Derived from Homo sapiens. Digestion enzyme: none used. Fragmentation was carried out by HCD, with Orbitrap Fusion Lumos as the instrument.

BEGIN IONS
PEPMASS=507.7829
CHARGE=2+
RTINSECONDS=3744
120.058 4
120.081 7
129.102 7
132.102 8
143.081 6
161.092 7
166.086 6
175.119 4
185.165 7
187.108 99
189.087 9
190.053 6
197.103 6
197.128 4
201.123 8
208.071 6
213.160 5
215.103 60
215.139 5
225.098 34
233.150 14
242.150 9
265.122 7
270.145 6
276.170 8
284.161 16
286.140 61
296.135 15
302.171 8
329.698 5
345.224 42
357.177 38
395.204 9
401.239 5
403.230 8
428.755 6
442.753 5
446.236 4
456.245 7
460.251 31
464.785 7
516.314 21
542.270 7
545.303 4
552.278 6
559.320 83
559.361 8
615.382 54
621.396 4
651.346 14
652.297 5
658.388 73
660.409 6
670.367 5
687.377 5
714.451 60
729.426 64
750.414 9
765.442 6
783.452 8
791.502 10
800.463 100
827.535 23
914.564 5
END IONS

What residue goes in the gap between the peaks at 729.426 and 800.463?
A difference of 71.037 is observed; it matches alanine (A), residue mass 71.037.

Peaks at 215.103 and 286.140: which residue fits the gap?
The two peaks differ by 71.037; this matches alanine (A), residue mass 71.037.

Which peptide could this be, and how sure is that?
DVAAVVDGRL [99%]

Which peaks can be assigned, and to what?
- y1, 132.102
- int. AA, 143.081
- a2, 187.108
- b2, 215.103
- int. VAA, 242.150
- b3, 286.140
- y6^2+, 329.698
- y3, 345.224
- b4, 357.177
- b5, 456.245
- y4, 460.251
- y5, 559.320
- y6, 658.388
- y7, 729.426
- y8, 800.463
Probably co-isolated: SHAVFKITL [z=2] - b2 225.098, y2 233.150, b3 296.135, b4 395.204, b5 542.270, y5 621.396, b6 670.367, b7 783.452, y7 791.502